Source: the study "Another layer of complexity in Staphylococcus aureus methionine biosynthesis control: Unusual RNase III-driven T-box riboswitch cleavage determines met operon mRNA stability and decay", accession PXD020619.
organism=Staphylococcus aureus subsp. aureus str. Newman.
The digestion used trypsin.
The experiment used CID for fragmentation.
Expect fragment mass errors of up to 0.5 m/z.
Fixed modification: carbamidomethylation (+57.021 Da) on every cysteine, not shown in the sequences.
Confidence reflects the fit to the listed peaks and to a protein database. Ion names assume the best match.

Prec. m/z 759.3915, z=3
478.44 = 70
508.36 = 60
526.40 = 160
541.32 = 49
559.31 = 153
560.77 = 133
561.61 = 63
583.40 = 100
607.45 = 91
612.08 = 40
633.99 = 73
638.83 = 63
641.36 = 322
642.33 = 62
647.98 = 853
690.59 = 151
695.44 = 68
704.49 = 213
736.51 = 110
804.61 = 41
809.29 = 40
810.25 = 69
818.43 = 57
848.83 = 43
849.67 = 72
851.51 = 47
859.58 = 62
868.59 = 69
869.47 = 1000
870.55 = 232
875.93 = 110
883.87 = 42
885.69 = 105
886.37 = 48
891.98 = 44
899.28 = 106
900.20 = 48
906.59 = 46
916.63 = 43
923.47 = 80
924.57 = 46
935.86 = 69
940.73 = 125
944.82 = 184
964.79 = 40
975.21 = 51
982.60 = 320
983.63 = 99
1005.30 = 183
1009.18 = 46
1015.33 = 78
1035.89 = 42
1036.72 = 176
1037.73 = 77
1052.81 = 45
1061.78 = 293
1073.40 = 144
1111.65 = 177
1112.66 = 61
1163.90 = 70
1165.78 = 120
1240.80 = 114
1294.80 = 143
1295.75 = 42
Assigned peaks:
526.40,y4
641.36,y5
869.47,y7
982.60,y8
1111.65,y9
1240.80,y10
859.58,y14++
944.82,y16++
1009.18,y17++
1073.40,y19++
559.31,b6
695.44,b7
923.47,b9
1036.72,b10
1165.78,b11
583.40,b11++
1294.80,b12
647.98,b12++
704.49,b13++
875.93,b16++
940.73,b17++
1005.30,b18++
1061.78,b19++
508.36,y4-H2O
736.51,y6-H2O
541.32,b6-H2O
906.59,b9-NH3
642.33,y5 isotope
870.55,y7 isotope
924.57,b9 isotope
983.63,y8 isotope
1037.73,b10 isotope
1112.66,y9 isotope
1295.75,b12 isotope
Proposed sequence: MGAEGIK(+8)DLLEEIDLDEELK(+8) 99%
Modified residues: a heavy SILAC label on K7 and a heavy SILAC label on K20 | Error: +2.2 ppm | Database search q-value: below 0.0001